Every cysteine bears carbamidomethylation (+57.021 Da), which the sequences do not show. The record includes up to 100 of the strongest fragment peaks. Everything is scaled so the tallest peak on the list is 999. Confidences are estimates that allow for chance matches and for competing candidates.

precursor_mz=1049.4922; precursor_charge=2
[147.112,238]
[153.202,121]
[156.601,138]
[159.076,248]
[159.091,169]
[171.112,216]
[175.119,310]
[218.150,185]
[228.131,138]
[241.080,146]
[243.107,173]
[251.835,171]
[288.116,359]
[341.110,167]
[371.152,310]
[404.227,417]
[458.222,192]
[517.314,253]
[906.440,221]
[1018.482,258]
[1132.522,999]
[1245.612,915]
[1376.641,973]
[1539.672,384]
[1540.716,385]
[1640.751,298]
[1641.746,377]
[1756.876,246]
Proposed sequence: AVTGETYMLNQDEELWAK
Confidence: 0.99
Monoisotopic mass: 2096.9725 Da
Intensity explained: 71%
Cleavages seen: 10 of 17
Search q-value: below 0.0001
Neutral mass: 2096.970 Da
Ions assigned: 1132.522 (y9), 1376.641 (y11), 1245.612 (y10), 404.227 (y3), 1641.746 (y13 13C), 288.116 (internal-TGE), 1640.751 (y13), 1018.482 (y8), 517.314 (y4), 159.076 (internal-TG), 147.112 (y1), 171.112 (b2), 458.222 (b5), 218.150 (y2), 243.107 (internal-NQ), 159.091 (immonium W), 228.131 (internal-LN)

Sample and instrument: Species sampled: Mytilus edulis. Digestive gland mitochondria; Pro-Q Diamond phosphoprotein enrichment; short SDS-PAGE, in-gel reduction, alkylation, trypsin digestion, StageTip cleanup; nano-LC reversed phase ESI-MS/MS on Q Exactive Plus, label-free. Sample details: material: digestive gland mitochondria; extract: phosphoprotein enrichment; treatment: hypoxia-reoxygenation (10 min anoxia, 15 min reoxygenation). Proteins were digested with trypsin.